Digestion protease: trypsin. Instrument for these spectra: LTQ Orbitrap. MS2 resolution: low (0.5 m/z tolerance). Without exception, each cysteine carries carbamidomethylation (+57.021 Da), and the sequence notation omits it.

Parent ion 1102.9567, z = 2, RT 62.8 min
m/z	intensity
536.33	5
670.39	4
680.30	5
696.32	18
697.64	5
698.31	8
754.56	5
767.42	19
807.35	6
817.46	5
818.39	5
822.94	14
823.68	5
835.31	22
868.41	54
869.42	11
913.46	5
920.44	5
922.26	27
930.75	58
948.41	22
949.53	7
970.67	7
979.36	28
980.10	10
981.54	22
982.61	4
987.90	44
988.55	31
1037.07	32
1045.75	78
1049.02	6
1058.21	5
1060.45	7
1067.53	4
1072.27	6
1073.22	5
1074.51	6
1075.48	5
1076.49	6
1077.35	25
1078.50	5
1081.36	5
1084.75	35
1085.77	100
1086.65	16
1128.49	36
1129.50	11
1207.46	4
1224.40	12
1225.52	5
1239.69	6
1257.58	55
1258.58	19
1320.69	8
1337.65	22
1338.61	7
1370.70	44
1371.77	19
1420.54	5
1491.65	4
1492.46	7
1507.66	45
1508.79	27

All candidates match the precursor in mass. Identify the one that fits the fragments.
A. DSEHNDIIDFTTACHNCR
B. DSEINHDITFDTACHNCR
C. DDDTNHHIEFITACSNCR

The answer is DDDTNHHIEFITACSNCR, option C.

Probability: 99%
Identified fragments: y4 = 536.33; a6 = 670.39; b6-H2O = 680.30; y5 = 696.32; b6 = 698.31; y12 2+ = 754.56; y6 = 767.42; a7 = 807.35; b7-H2O = 817.46; y13 2+ = 822.94; b7 = 835.31; y7 = 868.41; y7 iso1 = 869.42; a8 = 920.44; y15 2+ = 930.75; b8 = 948.41; b8 iso1 = 949.53; y8 = 981.54; y8 iso1 = 982.61; y16 2+ = 987.90; y17 2+ = 1045.75; b9-NH3 = 1060.45; b9 = 1077.35; b9 iso1 = 1078.50; y9 = 1128.49; y9 iso1 = 1129.50; b10-NH3 = 1207.46; b10 = 1224.40; b10 iso1 = 1225.52; y10-H2O = 1239.69; y10 = 1257.58; y10 iso1 = 1258.58; b11-NH3 = 1320.69; b11 = 1337.65; b11 iso1 = 1338.61; y11 = 1370.70; y11 iso1 = 1371.77; b13-H2O = 1491.65; y12 = 1507.66; y12 iso1 = 1508.79